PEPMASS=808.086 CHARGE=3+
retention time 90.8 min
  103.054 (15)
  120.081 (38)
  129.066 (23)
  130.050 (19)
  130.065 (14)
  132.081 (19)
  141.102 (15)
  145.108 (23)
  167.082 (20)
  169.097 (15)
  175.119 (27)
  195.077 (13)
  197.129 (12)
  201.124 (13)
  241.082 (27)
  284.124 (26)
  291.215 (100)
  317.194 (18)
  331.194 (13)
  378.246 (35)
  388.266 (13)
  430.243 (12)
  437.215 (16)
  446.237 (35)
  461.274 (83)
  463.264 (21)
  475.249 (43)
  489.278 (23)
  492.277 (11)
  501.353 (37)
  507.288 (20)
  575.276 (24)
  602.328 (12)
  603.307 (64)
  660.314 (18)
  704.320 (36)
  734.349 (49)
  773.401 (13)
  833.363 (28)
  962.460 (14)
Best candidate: (+144.10)-DTLQEANDILNNLK(+144.10)DFDR
Conf.: 60%
Measured neutral mass: 2421.236 Da
Fragment ions:
120.081,immonium F
145.108,intact tag
175.119,y1+
437.215,y3+
602.328,b4+

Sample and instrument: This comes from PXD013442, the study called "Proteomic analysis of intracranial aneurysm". Sample origin: Homo sapiens. The protease here was trypsin. The spectra come from LTQ Orbitrap, and fragmentation was by HCD.